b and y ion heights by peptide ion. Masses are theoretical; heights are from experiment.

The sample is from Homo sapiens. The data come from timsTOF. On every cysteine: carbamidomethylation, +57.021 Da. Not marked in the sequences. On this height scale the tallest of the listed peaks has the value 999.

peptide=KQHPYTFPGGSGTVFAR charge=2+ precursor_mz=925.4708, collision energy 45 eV
	394.220 <999> b3
	902.452 <830> b7
	491.272 <584> b4
	1095.558 <466> y11
	246.156 <457> y2
	948.490 <364> y10
	1457.717 <322> b14
	1456.722 <76> y14

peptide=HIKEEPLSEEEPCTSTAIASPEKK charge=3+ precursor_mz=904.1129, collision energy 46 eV
	1218.565 <999> b22++
	969.941 <829> b17++
	1389.704 <709> y13
	1031.573 <649> y10
	501.303 <639> y4
	1063.542 <629> b9
	659.372 <539> y6
	934.499 <470> b8

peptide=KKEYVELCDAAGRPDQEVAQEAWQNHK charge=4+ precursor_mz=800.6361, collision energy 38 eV
	605.802 <999> y10++
	1040.491 <867> y8
	445.753 <757> b7++
	1080.523 <705> b19++
	930.949 <698> b16++
	1017.991 <698> y18++
	386.240 <676> b3
	1045.005 <668> b18++
	526.273 <654> y4
	783.390 <624> y6
	912.432 <610> y7
	1165.556 <602> b9
	1307.630 <602> b11
	389.211 <595> b6++
	734.352 <529> y12++
	556.268 <507> y9++
	648.372 <455> b5
	946.954 <433> y16++
	777.414 <426> b6
	995.470 <389> b17++
	1326.117 <367> y23++
	398.215 <360> y3
	712.353 <176> y5
	1111.528 <73> y9

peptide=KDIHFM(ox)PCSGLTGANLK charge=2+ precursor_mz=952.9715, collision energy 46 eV
	494.272 <999> b4
	716.430 <711> y7
	860.484 <639> y9
	773.452 <495> y8
	641.341 <477> b5
	1264.602 <432> y12
	603.346 <423> y6
	1117.567 <378> y11
	788.376 <198> b6